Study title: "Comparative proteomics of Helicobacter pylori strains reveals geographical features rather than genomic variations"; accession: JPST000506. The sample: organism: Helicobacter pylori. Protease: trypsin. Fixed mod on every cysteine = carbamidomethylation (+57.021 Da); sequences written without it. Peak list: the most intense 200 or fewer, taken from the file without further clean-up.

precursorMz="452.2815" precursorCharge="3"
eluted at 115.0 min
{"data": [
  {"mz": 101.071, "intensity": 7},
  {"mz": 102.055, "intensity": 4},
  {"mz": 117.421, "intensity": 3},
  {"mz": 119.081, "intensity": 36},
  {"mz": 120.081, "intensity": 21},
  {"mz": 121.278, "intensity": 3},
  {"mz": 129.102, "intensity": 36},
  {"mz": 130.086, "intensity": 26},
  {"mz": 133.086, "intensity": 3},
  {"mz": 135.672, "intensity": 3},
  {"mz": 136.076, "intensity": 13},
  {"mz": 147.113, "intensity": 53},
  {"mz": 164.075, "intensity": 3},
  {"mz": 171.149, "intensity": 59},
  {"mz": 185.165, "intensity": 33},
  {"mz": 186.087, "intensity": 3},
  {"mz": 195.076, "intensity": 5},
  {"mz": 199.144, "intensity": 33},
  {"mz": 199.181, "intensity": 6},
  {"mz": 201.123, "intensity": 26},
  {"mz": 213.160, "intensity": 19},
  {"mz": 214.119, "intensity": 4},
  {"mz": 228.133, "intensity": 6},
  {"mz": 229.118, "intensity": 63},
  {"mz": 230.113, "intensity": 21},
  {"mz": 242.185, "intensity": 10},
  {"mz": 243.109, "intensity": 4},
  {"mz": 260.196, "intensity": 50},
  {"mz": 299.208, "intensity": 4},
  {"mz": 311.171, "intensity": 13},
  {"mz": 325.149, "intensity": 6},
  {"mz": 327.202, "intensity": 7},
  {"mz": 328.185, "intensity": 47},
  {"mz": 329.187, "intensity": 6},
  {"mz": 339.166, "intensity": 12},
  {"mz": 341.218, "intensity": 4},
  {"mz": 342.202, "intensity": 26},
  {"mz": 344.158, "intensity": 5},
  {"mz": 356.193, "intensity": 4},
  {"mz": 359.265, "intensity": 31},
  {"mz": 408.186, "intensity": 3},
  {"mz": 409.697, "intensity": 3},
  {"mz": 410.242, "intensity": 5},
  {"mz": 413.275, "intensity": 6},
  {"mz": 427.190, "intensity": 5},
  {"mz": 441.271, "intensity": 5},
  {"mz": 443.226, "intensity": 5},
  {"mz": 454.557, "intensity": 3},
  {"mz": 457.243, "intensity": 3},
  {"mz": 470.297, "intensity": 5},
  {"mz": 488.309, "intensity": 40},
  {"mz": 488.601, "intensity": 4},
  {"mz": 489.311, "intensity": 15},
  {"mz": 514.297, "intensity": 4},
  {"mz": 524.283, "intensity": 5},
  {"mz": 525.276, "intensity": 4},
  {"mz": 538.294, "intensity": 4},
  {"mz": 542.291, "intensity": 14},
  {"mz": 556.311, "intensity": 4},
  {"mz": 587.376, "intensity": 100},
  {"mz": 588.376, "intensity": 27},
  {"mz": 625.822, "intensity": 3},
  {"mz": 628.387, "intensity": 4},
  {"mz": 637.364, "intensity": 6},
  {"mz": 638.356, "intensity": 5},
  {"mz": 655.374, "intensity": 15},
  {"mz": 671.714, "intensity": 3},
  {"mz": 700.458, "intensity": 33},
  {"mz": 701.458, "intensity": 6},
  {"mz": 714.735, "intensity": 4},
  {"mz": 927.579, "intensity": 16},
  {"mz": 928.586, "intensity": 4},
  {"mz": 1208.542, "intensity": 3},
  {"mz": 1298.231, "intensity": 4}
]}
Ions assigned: 147.113 y1 +K | 260.196 y2 +L | 359.265 y3 +V | 488.309 y4 +E | 587.376 y5 +V | 700.458 y6 +I | 927.579 y9 +GGL | 628.387 y12^2 +VTQ | 199.144 b2 +VV | 542.291 b6 | 655.374 b7 +L | 129.102 y1-H2O | 130.086 y1-NH3 | 242.185 y2-H2O | 470.297 y4-H2O | 410.242 b4-H2O | 524.283 b6-H2O | 637.364 b7-H2O | 638.356 b7-NH3 | 171.149 a2 | 514.297 a6 | 185.165 IV-CO internal | 186.087 QG internal | 201.123 VT internal | 213.160 IV internal | 228.133 GGL internal | 229.118 VE internal | 230.113 TQ internal | 243.109 QGG internal | 328.185 VEV internal | 341.218 GGLI internal | 342.202 IVE internal | 344.158 TQGG internal | 356.193 QGGL internal | 441.271 IVEV internal | 101.071 imm Q | 102.055 imm E | 329.187 VEV internal M+1 | 489.311 y4 M+1 | 588.376 y5 M+1 | 701.458 y6 M+1 | 928.586 y9 M+1
Match: VVTQGGLIVEVLK (confidence 0.98)
Monoisotopic mass: 1353.8232 Da
Share of listed intensity explained: 81%
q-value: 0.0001
Neutral mass: 1353.823 Da